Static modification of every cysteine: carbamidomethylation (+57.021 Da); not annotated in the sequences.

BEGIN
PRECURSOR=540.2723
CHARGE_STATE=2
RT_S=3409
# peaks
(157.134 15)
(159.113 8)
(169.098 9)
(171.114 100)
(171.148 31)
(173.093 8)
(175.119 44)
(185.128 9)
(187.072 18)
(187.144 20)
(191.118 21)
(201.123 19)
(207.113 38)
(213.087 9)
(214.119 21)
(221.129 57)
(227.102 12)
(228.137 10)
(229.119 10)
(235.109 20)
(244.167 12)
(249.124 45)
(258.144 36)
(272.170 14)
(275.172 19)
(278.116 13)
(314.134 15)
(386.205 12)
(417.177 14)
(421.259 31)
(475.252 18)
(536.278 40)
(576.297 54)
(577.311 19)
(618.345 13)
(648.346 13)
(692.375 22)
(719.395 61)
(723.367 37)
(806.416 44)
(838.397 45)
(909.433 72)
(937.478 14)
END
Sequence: GLADFTAEQK
Estimated probability: 0.99
PTMs: none
Protein: J domain-containing protein (THAPSDRAFT_26957, B8BTM0)
Measured neutral mass: 1078.530 Da
Residues whose order the peaks leave open: G1-L2, A7-E8, Q9-K10
Marked peaks:
mz,ion
171.114,b2
258.144,y2-NH3
275.172,y2
386.205,y3-H2O
475.252,y4
576.297,y5
723.367,y6
838.397,y7
909.433,y8

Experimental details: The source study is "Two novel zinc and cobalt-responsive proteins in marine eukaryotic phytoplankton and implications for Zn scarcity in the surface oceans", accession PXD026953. enzyme=trypsin. Mass spectrometer used: Q Exactive.